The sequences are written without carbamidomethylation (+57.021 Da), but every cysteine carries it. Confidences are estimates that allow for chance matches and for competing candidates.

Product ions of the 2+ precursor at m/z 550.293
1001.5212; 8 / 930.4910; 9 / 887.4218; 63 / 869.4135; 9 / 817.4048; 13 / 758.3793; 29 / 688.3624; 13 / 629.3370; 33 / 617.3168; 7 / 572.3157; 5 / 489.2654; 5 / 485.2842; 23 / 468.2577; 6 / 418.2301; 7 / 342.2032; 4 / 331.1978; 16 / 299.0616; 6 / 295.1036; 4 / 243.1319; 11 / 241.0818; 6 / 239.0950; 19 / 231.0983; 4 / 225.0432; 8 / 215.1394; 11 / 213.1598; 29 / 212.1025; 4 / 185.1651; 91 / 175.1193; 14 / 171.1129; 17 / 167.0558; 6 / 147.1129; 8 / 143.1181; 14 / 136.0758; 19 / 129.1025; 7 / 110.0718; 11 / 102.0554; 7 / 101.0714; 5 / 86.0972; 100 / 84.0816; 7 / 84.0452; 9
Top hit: VIEEGSPNVR
Conf.: almost certain
Modified residues: none | Elemental formula: C46H78N14O17 | Theoretical neutral mass: 1098.5669 Da | Intensity explained: 67% | Bonds covered: 6 of 9 | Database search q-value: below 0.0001 | Precursor neutral mass: 1098.571 Da | Residues the ladder does not order: V1-I2, P7-V9
Ion assignments: imm. E-H2O = 84.05, imm. L/I = 86.10, imm. E = 102.06, y1 = 175.12, a2 = 185.17, int PN = 212.10, b2 = 213.16, int IE-CO = 215.14, int IE = 243.13, b3 = 342.20, y4-NH3 = 468.26, y4 = 485.28, y5 = 572.32, y6 = 629.34, y7 = 758.38, y8-H2O = 869.41, y8 = 887.42

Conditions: Peptides were generated by digestion with trypsin. The fragmentation method was HCD.